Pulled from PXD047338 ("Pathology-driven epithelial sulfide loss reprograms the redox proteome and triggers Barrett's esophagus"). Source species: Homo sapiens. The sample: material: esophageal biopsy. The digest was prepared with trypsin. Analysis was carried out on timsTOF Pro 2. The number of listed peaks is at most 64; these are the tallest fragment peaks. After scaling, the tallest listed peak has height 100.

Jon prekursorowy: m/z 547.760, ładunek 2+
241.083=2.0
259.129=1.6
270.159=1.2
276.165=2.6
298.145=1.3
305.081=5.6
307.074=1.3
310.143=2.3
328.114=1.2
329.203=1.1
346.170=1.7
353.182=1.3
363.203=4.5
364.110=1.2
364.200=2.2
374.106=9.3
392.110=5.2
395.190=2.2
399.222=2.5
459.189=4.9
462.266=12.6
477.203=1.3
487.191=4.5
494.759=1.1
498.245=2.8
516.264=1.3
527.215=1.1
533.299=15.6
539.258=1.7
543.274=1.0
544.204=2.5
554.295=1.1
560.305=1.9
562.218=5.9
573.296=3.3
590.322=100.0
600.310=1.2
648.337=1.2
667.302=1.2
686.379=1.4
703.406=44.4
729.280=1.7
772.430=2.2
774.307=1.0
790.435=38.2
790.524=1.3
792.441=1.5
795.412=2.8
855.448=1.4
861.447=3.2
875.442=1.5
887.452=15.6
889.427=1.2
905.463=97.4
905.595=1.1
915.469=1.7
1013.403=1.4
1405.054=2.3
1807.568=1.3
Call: [Acetyl]-M[Oxidation]DSLGAVSTR
Assignment confidence: 0.99
Mods: acetylation on the N-terminus and oxidation on M1
Elemental formula: C43H75N13O18S
Calculated mass: 1093.5074 Da
Backbone bonds with an ion: 8 of 9
Source protein: Serpin B13 (SERPINB13, Q9UIV8)
Residues: 1-10
Protein's organism: Homo sapiens
Observed mass: 1093.505 Da
Order taken from the database: T9-R10
Assigned peaks:
241.083=2.0 "unassigned"
259.129=1.6 "unassigned"
270.159=1.2 "unassigned"
276.165=2.6 "y_2"
298.145=1.3 "unassigned"
305.081=5.6 "b_2"
307.074=1.3 "unassigned"
310.143=2.3 "unassigned"
328.114=1.2 "b_3-CH4SO"
329.203=1.1 "unassigned"
346.170=1.7 "y_3-NH3"
353.182=1.3 "unassigned"
363.203=4.5 "y_3"
364.110=1.2 "a_3"
364.200=2.2 "unassigned"
374.106=9.3 "b_3-H2O"
392.110=5.2 "b_3"
395.190=2.2 "unassigned"
399.222=2.5 "unassigned"
459.189=4.9 "unassigned"
462.266=12.6 "y_4"
477.203=1.3 "unassigned"
487.191=4.5 "b_4-H2O"
494.759=1.1 "unassigned"
498.245=2.8 "unassigned"
516.264=1.3 "unassigned"
527.215=1.1 "unassigned"
533.299=15.6 "y_5"
539.258=1.7 "unassigned"
543.274=1.0 "unassigned"
544.204=2.5 "b_5-H2O"
554.295=1.1 "unassigned"
560.305=1.9 "unassigned"
562.218=5.9 "b_5"
573.296=3.3 "y_6-NH3"
590.322=100.0 "y_6"
600.310=1.2 "unassigned"
648.337=1.2 "unassigned"
667.302=1.2 "unassigned"
686.379=1.4 "y_7-NH3"
703.406=44.4 "y_7"
729.280=1.7 "unassigned"
772.430=2.2 "y_8-H2O"
774.307=1.0 "unassigned"
790.435=38.2 "y_8"
790.524=1.3 "unassigned"
792.441=1.5 "unassigned"
795.412=2.8 "unassigned"
855.448=1.4 "unassigned"
861.447=3.2 "unassigned"
875.442=1.5 "unassigned"
887.452=15.6 "y_9-H2O"
889.427=1.2 "unassigned"
905.463=97.4 "y_9"
905.595=1.1 "unassigned"
915.469=1.7 "unassigned"
1013.403=1.4 "unassigned"
1405.054=2.3 "unassigned"
1807.568=1.3 "unassigned"